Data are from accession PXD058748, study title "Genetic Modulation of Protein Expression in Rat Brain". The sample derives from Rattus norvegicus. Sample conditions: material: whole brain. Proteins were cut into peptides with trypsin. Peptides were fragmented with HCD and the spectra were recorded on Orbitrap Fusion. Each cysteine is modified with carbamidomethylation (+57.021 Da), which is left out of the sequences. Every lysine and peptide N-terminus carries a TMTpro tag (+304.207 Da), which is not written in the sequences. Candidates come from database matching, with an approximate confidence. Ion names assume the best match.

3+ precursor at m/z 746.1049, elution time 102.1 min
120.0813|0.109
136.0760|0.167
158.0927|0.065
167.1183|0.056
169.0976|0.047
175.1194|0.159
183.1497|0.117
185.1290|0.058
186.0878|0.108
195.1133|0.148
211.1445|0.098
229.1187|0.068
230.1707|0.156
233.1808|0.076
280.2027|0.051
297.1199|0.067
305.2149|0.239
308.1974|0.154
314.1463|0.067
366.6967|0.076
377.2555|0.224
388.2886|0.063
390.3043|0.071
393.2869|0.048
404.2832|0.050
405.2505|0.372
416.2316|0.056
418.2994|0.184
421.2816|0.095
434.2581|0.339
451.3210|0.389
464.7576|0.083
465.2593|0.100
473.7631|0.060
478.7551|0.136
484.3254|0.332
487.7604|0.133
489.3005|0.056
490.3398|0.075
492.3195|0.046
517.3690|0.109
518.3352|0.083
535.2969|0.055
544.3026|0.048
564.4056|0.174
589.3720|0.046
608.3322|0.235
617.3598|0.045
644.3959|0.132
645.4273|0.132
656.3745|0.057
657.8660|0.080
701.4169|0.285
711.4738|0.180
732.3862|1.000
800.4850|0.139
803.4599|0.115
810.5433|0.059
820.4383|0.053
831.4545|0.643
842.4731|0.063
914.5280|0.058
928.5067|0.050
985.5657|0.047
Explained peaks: 451.3210 y_1 | 564.4056 y_2 | 711.4738 y_3 | 810.5433 y_4 | 434.2581 b_1 | 644.3959 b_3 | 701.4169 b_4 | 800.4850 b_5 | 914.5280 b_6 | 985.5657 b_7 | 314.1463 internal-NAQ | 120.0813 immonium F | 305.2149 cleaved tag
Likeliest peptide: EPLGVNAQGQQVFLK
How sure: near certain
Modified residues: only the fixed ones; Formula: C89[13C]14H168N22[15N]4O28; Precursor mass error: +2.5 ppm; Backbone bonds with an ion: 10 of 14; Protein: Cytoplasmic aconitate hydratase (Aco1, Q63270); Species: Rattus norvegicus; Measured neutral mass: 2235.293 Da